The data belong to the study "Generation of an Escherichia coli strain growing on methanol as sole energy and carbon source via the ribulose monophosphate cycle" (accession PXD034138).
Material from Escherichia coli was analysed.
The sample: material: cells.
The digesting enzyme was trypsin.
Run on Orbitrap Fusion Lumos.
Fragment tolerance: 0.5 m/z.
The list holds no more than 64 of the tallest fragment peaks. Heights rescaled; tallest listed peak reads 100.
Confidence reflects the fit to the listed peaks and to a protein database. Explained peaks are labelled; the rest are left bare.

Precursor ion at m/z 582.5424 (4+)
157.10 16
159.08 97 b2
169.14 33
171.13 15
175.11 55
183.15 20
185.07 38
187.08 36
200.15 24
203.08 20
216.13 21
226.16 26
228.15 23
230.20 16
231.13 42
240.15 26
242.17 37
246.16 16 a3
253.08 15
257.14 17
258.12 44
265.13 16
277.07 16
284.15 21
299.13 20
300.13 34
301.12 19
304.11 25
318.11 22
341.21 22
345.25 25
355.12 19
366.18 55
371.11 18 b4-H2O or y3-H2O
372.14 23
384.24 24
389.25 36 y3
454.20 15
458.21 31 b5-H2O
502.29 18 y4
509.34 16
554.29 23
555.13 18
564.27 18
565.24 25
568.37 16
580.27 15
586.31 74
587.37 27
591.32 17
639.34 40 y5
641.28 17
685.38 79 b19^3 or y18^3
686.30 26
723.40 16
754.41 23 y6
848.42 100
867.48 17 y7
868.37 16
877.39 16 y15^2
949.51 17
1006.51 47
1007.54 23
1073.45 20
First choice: SADDSVSAQEKQTLIDHLNQK
Chance of being right: 90%
Elemental formula: C96H159N29O38
Theoretical neutral mass: 2326.1401 Da
Precursor error: +0.2 ppm
Bond coverage: 7 of 20
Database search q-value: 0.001
Protein: Translation initiation factor IF-2 (infB, P0A706)
Location: 32-52
Species: Escherichia coli